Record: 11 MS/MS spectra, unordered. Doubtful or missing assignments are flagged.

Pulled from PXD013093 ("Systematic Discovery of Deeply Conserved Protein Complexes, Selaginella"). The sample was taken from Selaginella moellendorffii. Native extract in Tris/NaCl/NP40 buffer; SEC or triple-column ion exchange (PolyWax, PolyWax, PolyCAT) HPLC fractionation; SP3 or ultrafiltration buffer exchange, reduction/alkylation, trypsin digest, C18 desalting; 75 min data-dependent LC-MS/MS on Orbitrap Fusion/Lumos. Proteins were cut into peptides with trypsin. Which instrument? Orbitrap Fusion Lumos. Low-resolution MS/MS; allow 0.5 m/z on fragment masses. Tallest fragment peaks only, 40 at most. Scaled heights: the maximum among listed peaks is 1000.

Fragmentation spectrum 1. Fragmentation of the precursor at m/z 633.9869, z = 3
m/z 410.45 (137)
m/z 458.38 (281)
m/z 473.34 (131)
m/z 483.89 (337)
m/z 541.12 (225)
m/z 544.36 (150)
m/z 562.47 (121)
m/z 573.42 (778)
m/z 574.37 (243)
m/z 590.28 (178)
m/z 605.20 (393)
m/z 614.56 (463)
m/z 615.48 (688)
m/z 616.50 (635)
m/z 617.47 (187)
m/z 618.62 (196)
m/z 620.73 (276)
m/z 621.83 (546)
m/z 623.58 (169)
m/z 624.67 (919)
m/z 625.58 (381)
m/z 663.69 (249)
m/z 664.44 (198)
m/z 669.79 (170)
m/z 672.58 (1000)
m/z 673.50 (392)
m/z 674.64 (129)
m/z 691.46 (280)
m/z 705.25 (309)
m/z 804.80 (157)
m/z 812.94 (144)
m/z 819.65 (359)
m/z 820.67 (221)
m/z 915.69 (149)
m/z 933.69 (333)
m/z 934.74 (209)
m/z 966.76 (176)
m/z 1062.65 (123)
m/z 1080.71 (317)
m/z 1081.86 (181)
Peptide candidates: {"EFTLAEIEFFVDPVDK as its M+1 isotope": "firm, 99%"}
Ions assigned:
m/z 410.45 (137) = y7^2
m/z 458.38 (281) = y4
m/z 473.34 (131) = b4-18
m/z 483.89 (337) = y8^2
m/z 541.12 (225) = b9^2
m/z 544.36 (150) = b5-18
m/z 562.47 (121) = b5
m/z 573.42 (778) = y5
m/z 574.37 (243) = y5 13C
m/z 590.28 (178) = unassigned
m/z 605.20 (393) = y10^2
m/z 614.56 (463) = b10^2
m/z 615.48 (688) = unassigned
m/z 616.50 (635) = unassigned
m/z 617.47 (187) = unassigned
m/z 618.62 (196) = unassigned
m/z 620.73 (276) = unassigned
m/z 621.83 (546) = unassigned
m/z 623.58 (169) = unassigned
m/z 624.67 (919) = unassigned
m/z 625.58 (381) = unassigned
m/z 663.69 (249) = unassigned
m/z 664.44 (198) = unassigned
m/z 669.79 (170) = y11^2
m/z 672.58 (1000) = y6
m/z 673.50 (392) = y6 13C
m/z 674.64 (129) = unassigned
m/z 691.46 (280) = b6
m/z 705.25 (309) = y12^2
m/z 804.80 (157) = unassigned
m/z 812.94 (144) = unassigned
m/z 819.65 (359) = y7 or b14^2
m/z 820.67 (221) = unassigned
m/z 915.69 (149) = unassigned
m/z 933.69 (333) = b8
m/z 934.74 (209) = b8 13C
m/z 966.76 (176) = y8
m/z 1062.65 (123) = b9-18
m/z 1080.71 (317) = b9
m/z 1081.86 (181) = b9 13C

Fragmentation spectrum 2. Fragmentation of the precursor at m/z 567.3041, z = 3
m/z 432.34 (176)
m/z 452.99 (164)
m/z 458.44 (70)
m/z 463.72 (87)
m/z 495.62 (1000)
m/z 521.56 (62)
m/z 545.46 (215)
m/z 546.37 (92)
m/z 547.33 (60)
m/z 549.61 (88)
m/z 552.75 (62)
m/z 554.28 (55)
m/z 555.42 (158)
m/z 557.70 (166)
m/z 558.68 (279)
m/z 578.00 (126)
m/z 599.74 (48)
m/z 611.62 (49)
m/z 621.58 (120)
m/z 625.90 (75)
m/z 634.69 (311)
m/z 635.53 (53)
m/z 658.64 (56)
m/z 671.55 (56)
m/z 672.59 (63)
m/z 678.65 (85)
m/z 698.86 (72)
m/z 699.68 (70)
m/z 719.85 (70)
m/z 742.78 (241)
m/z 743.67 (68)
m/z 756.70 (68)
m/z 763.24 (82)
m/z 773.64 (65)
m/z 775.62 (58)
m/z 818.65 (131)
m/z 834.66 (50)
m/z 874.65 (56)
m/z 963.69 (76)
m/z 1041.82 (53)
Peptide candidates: {"SKLEPEELDILEQR as its M+1 isotope": "firm, 99%"}
Ions assigned:
m/z 432.34 (176) = y3
m/z 452.99 (164) = unassigned
m/z 458.44 (70) = b4
m/z 463.72 (87) = b8^2
m/z 495.62 (1000) = unassigned
m/z 521.56 (62) = b9^2
m/z 545.46 (215) = y4
m/z 546.37 (92) = y4 13C
m/z 547.33 (60) = unassigned
m/z 549.61 (88) = unassigned
m/z 552.75 (62) = unassigned
m/z 554.28 (55) = unassigned
m/z 555.42 (158) = b5
m/z 557.70 (166) = unassigned
m/z 558.68 (279) = unassigned
m/z 578.00 (126) = b10^2
m/z 599.74 (48) = unassigned
m/z 611.62 (49) = unassigned
m/z 621.58 (120) = y10^2
m/z 625.90 (75) = unassigned
m/z 634.69 (311) = b11^2
m/z 635.53 (53) = unassigned
m/z 658.64 (56) = y5
m/z 671.55 (56) = unassigned
m/z 672.59 (63) = unassigned
m/z 678.65 (85) = unassigned
m/z 698.86 (72) = unassigned
m/z 699.68 (70) = unassigned
m/z 719.85 (70) = unassigned
m/z 742.78 (241) = y12^2
m/z 743.67 (68) = unassigned
m/z 756.70 (68) = unassigned
m/z 763.24 (82) = b13^2
m/z 773.64 (65) = y6
m/z 775.62 (58) = unassigned
m/z 818.65 (131) = unassigned
m/z 834.66 (50) = unassigned
m/z 874.65 (56) = unassigned
m/z 963.69 (76) = unassigned
m/z 1041.82 (53) = unassigned

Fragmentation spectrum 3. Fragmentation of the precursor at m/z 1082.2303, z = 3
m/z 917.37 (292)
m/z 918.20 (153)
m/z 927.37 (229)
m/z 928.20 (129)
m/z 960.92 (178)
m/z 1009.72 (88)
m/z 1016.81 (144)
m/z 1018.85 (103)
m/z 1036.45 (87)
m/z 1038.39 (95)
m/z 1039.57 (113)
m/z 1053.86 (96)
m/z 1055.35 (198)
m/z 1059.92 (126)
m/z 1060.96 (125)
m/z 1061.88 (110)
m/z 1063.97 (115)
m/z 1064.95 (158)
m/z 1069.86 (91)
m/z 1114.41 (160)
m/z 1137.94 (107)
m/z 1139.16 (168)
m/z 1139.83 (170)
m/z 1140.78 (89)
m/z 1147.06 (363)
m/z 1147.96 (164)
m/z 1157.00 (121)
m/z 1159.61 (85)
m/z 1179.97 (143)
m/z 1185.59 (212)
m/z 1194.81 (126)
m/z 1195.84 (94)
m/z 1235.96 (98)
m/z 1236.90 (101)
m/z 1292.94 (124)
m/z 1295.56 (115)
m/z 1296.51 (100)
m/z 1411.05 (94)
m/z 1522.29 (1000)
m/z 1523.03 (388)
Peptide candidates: unassigned

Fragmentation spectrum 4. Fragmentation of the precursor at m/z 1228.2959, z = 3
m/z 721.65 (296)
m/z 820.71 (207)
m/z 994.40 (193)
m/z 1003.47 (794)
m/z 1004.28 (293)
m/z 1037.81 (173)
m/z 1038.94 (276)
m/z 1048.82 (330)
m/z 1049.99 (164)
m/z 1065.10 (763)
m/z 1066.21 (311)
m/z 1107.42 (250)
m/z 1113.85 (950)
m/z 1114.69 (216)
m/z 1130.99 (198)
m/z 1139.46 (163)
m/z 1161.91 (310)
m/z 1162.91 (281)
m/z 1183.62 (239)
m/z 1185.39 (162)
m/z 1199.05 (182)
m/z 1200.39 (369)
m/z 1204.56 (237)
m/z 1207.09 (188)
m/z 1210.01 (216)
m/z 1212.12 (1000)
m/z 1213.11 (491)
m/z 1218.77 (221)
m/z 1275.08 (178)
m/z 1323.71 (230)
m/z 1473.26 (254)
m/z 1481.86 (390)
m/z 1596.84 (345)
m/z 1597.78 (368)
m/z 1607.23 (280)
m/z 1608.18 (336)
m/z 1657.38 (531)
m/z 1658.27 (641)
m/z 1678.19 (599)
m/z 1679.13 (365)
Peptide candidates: {"GLEHIQLSTADGALEAAPAM(ox)GTADAILDLVSSGTTLR as its M+1 isotope": "tentative, 60%"}
Ions assigned:
m/z 721.65 (296) = y7
m/z 820.71 (207) = y8
m/z 994.40 (193) = y20-18^2
m/z 1003.47 (794) = y20^2
m/z 1004.28 (293) = unassigned
m/z 1037.81 (173) = unassigned
m/z 1038.94 (276) = y21^2
m/z 1048.82 (330) = y10
m/z 1049.99 (164) = y10 13C
m/z 1065.10 (763) = unassigned
m/z 1066.21 (311) = unassigned
m/z 1107.42 (250) = unassigned
m/z 1113.85 (950) = unassigned
m/z 1114.69 (216) = unassigned
m/z 1130.99 (198) = unassigned
m/z 1139.46 (163) = unassigned
m/z 1161.91 (310) = y11
m/z 1162.91 (281) = y11 13C
m/z 1183.62 (239) = unassigned
m/z 1185.39 (162) = unassigned
m/z 1199.05 (182) = unassigned
m/z 1200.39 (369) = unassigned
m/z 1204.56 (237) = unassigned
m/z 1207.09 (188) = unassigned
m/z 1210.01 (216) = unassigned
m/z 1212.12 (1000) = unassigned
m/z 1213.11 (491) = unassigned
m/z 1218.77 (221) = unassigned
m/z 1275.08 (178) = y12
m/z 1323.71 (230) = unassigned
m/z 1473.26 (254) = unassigned
m/z 1481.86 (390) = unassigned
m/z 1596.84 (345) = b33^2
m/z 1597.78 (368) = unassigned
m/z 1607.23 (280) = unassigned
m/z 1608.18 (336) = unassigned
m/z 1657.38 (531) = unassigned
m/z 1658.27 (641) = unassigned
m/z 1678.19 (599) = b17
m/z 1679.13 (365) = b17 13C

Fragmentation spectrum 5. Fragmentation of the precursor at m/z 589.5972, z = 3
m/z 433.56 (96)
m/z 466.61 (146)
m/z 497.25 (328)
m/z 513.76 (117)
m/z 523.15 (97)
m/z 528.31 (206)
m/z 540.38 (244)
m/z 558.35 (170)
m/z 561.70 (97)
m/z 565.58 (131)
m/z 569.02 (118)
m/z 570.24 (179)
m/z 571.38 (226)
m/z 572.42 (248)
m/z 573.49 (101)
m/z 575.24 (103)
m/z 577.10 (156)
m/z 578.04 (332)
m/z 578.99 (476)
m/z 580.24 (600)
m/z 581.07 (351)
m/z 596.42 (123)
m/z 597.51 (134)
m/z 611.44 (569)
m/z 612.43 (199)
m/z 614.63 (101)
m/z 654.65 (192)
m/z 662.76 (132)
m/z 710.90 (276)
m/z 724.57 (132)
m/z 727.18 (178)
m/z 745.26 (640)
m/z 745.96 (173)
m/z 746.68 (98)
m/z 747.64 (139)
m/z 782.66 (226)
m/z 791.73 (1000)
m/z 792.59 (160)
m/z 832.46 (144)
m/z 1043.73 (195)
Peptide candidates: {"NAEEAHEDFIAW(diox)FR": "good, 85%"}
Ions assigned:
m/z 433.56 (96) = unassigned
m/z 466.61 (146) = unassigned
m/z 497.25 (328) = b5-18
m/z 513.76 (117) = unassigned
m/z 523.15 (97) = unassigned
m/z 528.31 (206) = y12^3
m/z 540.38 (244) = y3
m/z 558.35 (170) = y8^2
m/z 561.70 (97) = unassigned
m/z 565.58 (131) = unassigned
m/z 569.02 (118) = unassigned
m/z 570.24 (179) = unassigned
m/z 571.38 (226) = unassigned
m/z 572.42 (248) = unassigned
m/z 573.49 (101) = unassigned
m/z 575.24 (103) = unassigned
m/z 577.10 (156) = unassigned
m/z 578.04 (332) = unassigned
m/z 578.99 (476) = b10^2
m/z 580.24 (600) = unassigned
m/z 581.07 (351) = unassigned
m/z 596.42 (123) = unassigned
m/z 597.51 (134) = unassigned
m/z 611.44 (569) = y4
m/z 612.43 (199) = y4 13C
m/z 614.63 (101) = b11^2
m/z 654.65 (192) = unassigned
m/z 662.76 (132) = y10^2
m/z 710.90 (276) = unassigned
m/z 724.57 (132) = y5
m/z 727.18 (178) = y11^2
m/z 745.26 (640) = unassigned
m/z 745.96 (173) = unassigned
m/z 746.68 (98) = unassigned
m/z 747.64 (139) = unassigned
m/z 782.66 (226) = unassigned
m/z 791.73 (1000) = y12^2
m/z 792.59 (160) = unassigned
m/z 832.46 (144) = unassigned
m/z 1043.73 (195) = unassigned

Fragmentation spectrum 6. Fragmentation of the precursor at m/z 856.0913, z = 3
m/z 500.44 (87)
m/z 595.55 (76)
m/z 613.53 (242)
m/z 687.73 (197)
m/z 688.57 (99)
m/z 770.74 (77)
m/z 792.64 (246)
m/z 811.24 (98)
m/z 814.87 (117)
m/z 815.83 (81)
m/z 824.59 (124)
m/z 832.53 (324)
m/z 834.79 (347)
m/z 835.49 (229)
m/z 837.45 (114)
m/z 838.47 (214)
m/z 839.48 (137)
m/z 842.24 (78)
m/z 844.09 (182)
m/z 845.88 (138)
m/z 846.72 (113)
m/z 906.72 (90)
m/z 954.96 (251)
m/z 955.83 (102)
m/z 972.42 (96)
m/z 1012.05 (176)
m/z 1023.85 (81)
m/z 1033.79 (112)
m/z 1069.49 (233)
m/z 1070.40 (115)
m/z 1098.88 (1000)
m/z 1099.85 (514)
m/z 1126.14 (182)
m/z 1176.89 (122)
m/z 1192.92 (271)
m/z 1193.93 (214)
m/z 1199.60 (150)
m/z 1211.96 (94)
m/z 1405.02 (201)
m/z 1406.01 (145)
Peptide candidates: no confident match

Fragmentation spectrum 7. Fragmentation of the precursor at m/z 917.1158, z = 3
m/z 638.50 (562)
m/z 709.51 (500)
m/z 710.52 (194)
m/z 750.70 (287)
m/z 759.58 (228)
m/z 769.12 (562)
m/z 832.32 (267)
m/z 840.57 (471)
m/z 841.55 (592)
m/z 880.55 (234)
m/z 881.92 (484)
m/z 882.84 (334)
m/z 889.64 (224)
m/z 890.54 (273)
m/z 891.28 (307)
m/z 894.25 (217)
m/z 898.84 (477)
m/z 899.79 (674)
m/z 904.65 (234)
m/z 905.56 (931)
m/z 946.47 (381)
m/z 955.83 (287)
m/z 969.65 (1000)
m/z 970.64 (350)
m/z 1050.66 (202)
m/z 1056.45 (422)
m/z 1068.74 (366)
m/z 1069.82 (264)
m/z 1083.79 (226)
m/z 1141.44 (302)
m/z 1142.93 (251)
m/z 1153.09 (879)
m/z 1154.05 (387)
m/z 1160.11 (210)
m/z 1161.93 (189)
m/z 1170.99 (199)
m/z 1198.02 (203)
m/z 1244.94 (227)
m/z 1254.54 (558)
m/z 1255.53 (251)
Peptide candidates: {"QILIDAVVHAVN(deam)EDYVEMANDFSR": "fair, 70%", "QILIDAVVHAVNEDYVEMANDFSR as its M+1 isotope": "speculative, 15%"}
Either deamidation, or the instrument picked a heavier isotope.
Ions assigned (best match):
m/z 638.50 (562) = y5
m/z 709.51 (500) = y6
m/z 710.52 (194) = y6 13C
m/z 750.70 (287) = unassigned
m/z 759.58 (228) = unassigned
m/z 769.12 (562) = unassigned
m/z 832.32 (267) = unassigned
m/z 840.57 (471) = y7
m/z 841.55 (592) = b15^2
m/z 880.55 (234) = unassigned
m/z 881.92 (484) = unassigned
m/z 882.84 (334) = unassigned
m/z 889.64 (224) = unassigned
m/z 890.54 (273) = unassigned
m/z 891.28 (307) = b16^2
m/z 894.25 (217) = unassigned
m/z 898.84 (477) = unassigned
m/z 899.79 (674) = unassigned
m/z 904.65 (234) = unassigned
m/z 905.56 (931) = unassigned
m/z 946.47 (381) = unassigned
m/z 955.83 (287) = b17^2
m/z 969.65 (1000) = y8
m/z 970.64 (350) = y8 13C
m/z 1050.66 (202) = y9-18
m/z 1056.45 (422) = unassigned
m/z 1068.74 (366) = y9
m/z 1069.82 (264) = y9 13C
m/z 1083.79 (226) = unassigned
m/z 1141.44 (302) = unassigned
m/z 1142.93 (251) = b11-17
m/z 1153.09 (879) = unassigned
m/z 1154.05 (387) = unassigned
m/z 1160.11 (210) = unassigned
m/z 1161.93 (189) = unassigned
m/z 1170.99 (199) = unassigned
m/z 1198.02 (203) = unassigned
m/z 1244.94 (227) = b22^2
m/z 1254.54 (558) = unassigned
m/z 1255.53 (251) = unassigned

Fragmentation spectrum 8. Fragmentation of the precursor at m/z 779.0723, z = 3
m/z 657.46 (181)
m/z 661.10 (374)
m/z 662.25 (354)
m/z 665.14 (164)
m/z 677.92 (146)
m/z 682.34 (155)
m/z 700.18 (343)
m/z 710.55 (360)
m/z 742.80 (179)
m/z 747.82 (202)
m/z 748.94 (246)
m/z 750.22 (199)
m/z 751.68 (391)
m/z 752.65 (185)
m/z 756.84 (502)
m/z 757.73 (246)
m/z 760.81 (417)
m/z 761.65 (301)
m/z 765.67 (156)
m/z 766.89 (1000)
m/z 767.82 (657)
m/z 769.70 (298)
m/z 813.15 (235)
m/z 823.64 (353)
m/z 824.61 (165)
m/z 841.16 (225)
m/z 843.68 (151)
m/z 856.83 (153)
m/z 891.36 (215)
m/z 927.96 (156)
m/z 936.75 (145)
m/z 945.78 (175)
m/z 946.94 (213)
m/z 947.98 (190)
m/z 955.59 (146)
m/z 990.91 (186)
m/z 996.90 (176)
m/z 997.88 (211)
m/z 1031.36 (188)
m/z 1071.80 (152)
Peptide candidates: {"EYVHVTLIEANEILSSFDVR as its M+1 isotope": "tentative, 60%", "EYVHVTLIEAN(deam)EILSSFDVR": "speculative, 5%"}
Either deamidation, or the instrument picked a heavier isotope.
Ions assigned (best match):
m/z 657.46 (181) = unassigned
m/z 661.10 (374) = unassigned
m/z 662.25 (354) = unassigned
m/z 665.14 (164) = unassigned
m/z 677.92 (146) = unassigned
m/z 682.34 (155) = unassigned
m/z 700.18 (343) = b12^2
m/z 710.55 (360) = y6
m/z 742.80 (179) = unassigned
m/z 747.82 (202) = unassigned
m/z 748.94 (246) = unassigned
m/z 750.22 (199) = unassigned
m/z 751.68 (391) = unassigned
m/z 752.65 (185) = unassigned
m/z 756.84 (502) = b13^2
m/z 757.73 (246) = unassigned
m/z 760.81 (417) = unassigned
m/z 761.65 (301) = unassigned
m/z 765.67 (156) = unassigned
m/z 766.89 (1000) = unassigned
m/z 767.82 (657) = unassigned
m/z 769.70 (298) = unassigned
m/z 813.15 (235) = b14^2
m/z 823.64 (353) = y7
m/z 824.61 (165) = y7 13C
m/z 841.16 (225) = unassigned
m/z 843.68 (151) = unassigned
m/z 856.83 (153) = unassigned
m/z 891.36 (215) = unassigned
m/z 927.96 (156) = unassigned
m/z 936.75 (145) = unassigned
m/z 945.78 (175) = unassigned
m/z 946.94 (213) = unassigned
m/z 947.98 (190) = unassigned
m/z 955.59 (146) = b8
m/z 990.91 (186) = unassigned
m/z 996.90 (176) = unassigned
m/z 997.88 (211) = unassigned
m/z 1031.36 (188) = b18^2
m/z 1071.80 (152) = unassigned

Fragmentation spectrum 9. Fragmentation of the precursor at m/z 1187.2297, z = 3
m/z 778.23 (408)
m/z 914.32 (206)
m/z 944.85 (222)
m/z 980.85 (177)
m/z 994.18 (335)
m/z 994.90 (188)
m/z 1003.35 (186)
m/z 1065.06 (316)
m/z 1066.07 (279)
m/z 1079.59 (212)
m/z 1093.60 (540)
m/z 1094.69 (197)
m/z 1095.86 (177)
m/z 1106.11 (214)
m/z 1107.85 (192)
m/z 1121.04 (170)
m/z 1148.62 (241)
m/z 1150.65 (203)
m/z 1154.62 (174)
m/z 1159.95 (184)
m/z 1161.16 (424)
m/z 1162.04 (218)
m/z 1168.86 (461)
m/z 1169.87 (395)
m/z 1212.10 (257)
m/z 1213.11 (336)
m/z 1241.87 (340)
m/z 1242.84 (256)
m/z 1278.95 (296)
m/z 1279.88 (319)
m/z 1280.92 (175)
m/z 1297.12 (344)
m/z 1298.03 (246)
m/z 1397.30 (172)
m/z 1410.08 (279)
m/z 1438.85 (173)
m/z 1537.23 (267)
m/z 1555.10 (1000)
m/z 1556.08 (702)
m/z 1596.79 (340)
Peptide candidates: {"FHPLFQ(deam)FFYFDSLESVPSEPLSAEDAAPTGGR": "speculative, 25%"}
Ions assigned:
m/z 778.23 (408) = y16^2
m/z 914.32 (206) = unassigned
m/z 944.85 (222) = y10
m/z 980.85 (177) = unassigned
m/z 994.18 (335) = unassigned
m/z 994.90 (188) = b16-18^2
m/z 1003.35 (186) = unassigned
m/z 1065.06 (316) = unassigned
m/z 1066.07 (279) = unassigned
m/z 1079.59 (212) = unassigned
m/z 1093.60 (540) = unassigned
m/z 1094.69 (197) = unassigned
m/z 1095.86 (177) = unassigned
m/z 1106.11 (214) = unassigned
m/z 1107.85 (192) = unassigned
m/z 1121.04 (170) = unassigned
m/z 1148.62 (241) = unassigned
m/z 1150.65 (203) = unassigned
m/z 1154.62 (174) = unassigned
m/z 1159.95 (184) = unassigned
m/z 1161.16 (424) = unassigned
m/z 1162.04 (218) = unassigned
m/z 1168.86 (461) = unassigned
m/z 1169.87 (395) = unassigned
m/z 1212.10 (257) = unassigned
m/z 1213.11 (336) = unassigned
m/z 1241.87 (340) = y13
m/z 1242.84 (256) = y13 13C
m/z 1278.95 (296) = unassigned
m/z 1279.88 (319) = unassigned
m/z 1280.92 (175) = unassigned
m/z 1297.12 (344) = unassigned
m/z 1298.03 (246) = unassigned
m/z 1397.30 (172) = unassigned
m/z 1410.08 (279) = unassigned
m/z 1438.85 (173) = unassigned
m/z 1537.23 (267) = unassigned
m/z 1555.10 (1000) = y16
m/z 1556.08 (702) = y16 13C
m/z 1596.79 (340) = unassigned

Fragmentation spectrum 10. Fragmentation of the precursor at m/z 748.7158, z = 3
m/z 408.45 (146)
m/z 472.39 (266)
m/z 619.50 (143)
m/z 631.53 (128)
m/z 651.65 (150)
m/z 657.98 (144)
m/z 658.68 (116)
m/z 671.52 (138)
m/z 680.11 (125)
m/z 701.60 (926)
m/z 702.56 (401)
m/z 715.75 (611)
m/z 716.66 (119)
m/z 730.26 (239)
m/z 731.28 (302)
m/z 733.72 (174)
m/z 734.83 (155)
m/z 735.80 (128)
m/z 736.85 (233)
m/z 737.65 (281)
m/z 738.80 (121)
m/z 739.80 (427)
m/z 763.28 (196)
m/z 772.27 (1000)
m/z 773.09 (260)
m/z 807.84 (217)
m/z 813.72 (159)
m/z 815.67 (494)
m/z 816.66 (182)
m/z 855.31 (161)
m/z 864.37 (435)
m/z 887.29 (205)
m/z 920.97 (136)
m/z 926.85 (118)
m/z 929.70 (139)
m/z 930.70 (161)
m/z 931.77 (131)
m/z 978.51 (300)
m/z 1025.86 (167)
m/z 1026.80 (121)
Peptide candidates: {"W(diox)ADILKPGSVNTDPVFPNNK": "tentative, 40%"}
Ions assigned:
m/z 408.45 (146) = y7^2
m/z 472.39 (266) = y4
m/z 619.50 (143) = y5
m/z 631.53 (128) = b5
m/z 651.65 (150) = unassigned
m/z 657.98 (144) = unassigned
m/z 658.68 (116) = unassigned
m/z 671.52 (138) = unassigned
m/z 680.11 (125) = unassigned
m/z 701.60 (926) = unassigned
m/z 702.56 (401) = unassigned
m/z 715.75 (611) = b13^2
m/z 716.66 (119) = unassigned
m/z 730.26 (239) = unassigned
m/z 731.28 (302) = unassigned
m/z 733.72 (174) = unassigned
m/z 734.83 (155) = unassigned
m/z 735.80 (128) = unassigned
m/z 736.85 (233) = unassigned
m/z 737.65 (281) = unassigned
m/z 738.80 (121) = unassigned
m/z 739.80 (427) = unassigned
m/z 763.28 (196) = unassigned
m/z 772.27 (1000) = unassigned
m/z 773.09 (260) = unassigned
m/z 807.84 (217) = y15^2
m/z 813.72 (159) = b15^2
m/z 815.67 (494) = y7
m/z 816.66 (182) = y7 13C
m/z 855.31 (161) = unassigned
m/z 864.37 (435) = y16^2
m/z 887.29 (205) = b16^2
m/z 920.97 (136) = y17^2
m/z 926.85 (118) = b17-18^2
m/z 929.70 (139) = unassigned
m/z 930.70 (161) = y8
m/z 931.77 (131) = unassigned
m/z 978.51 (300) = y18^2
m/z 1025.86 (167) = unassigned
m/z 1026.80 (121) = unassigned

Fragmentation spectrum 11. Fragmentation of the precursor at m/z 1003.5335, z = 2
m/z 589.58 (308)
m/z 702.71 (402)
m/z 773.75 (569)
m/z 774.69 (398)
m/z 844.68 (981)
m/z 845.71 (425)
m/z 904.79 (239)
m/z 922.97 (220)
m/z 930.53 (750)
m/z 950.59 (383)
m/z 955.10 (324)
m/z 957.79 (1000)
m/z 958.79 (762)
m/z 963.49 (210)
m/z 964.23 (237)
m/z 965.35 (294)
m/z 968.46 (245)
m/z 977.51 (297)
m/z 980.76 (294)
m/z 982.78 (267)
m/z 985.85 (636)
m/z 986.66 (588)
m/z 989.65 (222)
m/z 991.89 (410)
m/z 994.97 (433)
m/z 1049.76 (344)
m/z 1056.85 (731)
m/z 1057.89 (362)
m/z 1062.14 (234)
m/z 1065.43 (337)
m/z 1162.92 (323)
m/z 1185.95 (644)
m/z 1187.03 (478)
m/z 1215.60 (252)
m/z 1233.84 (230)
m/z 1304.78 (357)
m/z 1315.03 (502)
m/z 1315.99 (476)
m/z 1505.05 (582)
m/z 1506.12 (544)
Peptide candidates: {"FPSGLW(kyn)EEVLAALSVVER": "good, 90%"}
Ions assigned:
m/z 589.58 (308) = y5
m/z 702.71 (402) = y6
m/z 773.75 (569) = y7
m/z 774.69 (398) = unassigned
m/z 844.68 (981) = y8
m/z 845.71 (425) = y8 13C
m/z 904.79 (239) = unassigned
m/z 922.97 (220) = unassigned
m/z 930.53 (750) = unassigned
m/z 950.59 (383) = b8
m/z 955.10 (324) = unassigned
m/z 957.79 (1000) = y9
m/z 958.79 (762) = y9 13C
m/z 963.49 (210) = unassigned
m/z 964.23 (237) = unassigned
m/z 965.35 (294) = unassigned
m/z 968.46 (245) = unassigned
m/z 977.51 (297) = unassigned
m/z 980.76 (294) = unassigned
m/z 982.78 (267) = unassigned
m/z 985.85 (636) = unassigned
m/z 986.66 (588) = unassigned
m/z 989.65 (222) = unassigned
m/z 991.89 (410) = unassigned
m/z 994.97 (433) = precursor-18^2
m/z 1049.76 (344) = b9
m/z 1056.85 (731) = y10
m/z 1057.89 (362) = y10 13C
m/z 1062.14 (234) = unassigned
m/z 1065.43 (337) = unassigned
m/z 1162.92 (323) = b10
m/z 1185.95 (644) = y11
m/z 1187.03 (478) = y11 13C
m/z 1215.60 (252) = unassigned
m/z 1233.84 (230) = b11
m/z 1304.78 (357) = b12
m/z 1315.03 (502) = y12
m/z 1315.99 (476) = y12 13C
m/z 1505.05 (582) = y13
m/z 1506.12 (544) = y13 13C